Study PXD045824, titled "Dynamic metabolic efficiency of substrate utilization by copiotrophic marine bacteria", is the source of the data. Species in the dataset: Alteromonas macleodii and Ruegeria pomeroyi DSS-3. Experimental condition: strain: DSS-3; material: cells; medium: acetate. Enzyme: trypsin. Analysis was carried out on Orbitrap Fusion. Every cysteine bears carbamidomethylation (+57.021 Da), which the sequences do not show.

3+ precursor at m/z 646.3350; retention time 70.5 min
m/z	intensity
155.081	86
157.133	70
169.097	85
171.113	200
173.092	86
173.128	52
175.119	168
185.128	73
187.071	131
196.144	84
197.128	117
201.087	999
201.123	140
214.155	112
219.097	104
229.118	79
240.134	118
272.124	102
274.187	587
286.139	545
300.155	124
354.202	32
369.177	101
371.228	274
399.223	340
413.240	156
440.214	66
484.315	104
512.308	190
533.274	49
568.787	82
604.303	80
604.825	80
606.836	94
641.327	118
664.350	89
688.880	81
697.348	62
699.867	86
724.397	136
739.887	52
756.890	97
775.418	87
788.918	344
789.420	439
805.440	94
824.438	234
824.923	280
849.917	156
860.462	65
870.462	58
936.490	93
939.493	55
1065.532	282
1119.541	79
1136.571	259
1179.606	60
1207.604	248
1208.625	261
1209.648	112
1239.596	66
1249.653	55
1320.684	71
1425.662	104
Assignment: VADILPKRDEAPAAEAAEA
ID confidence: 99%
Modifications: none
Error: -3.6 ppm
Matched intensity: 47%
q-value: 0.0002
Protein: Small ribosomal subunit protein uS5 (rpsE, Q5LW41)
Organism: Ruegeria pomeroyi
Order not fixed by the main ion series: V1-A2, P6-A13, E18-A19
Peaks accounted for: y2 at 219.10; b2 at 171.11; b3 at 286.14; b4 at 399.22; b5 at 512.31; b13^2+ at 688.88; b14^2+ at 724.40; b15^2+ at 788.92; b16^2+ at 824.44; y2-H2O at 201.09; y3-H2O at 272.12; a4 at 371.23; a5 at 484.32; internal-APA at 240.13; internal-ADI at 300.16; internal-EAPA at 369.18; internal-ADIL at 413.24; internal-PAAEA at 440.21; b15^2+ M+1 at 789.42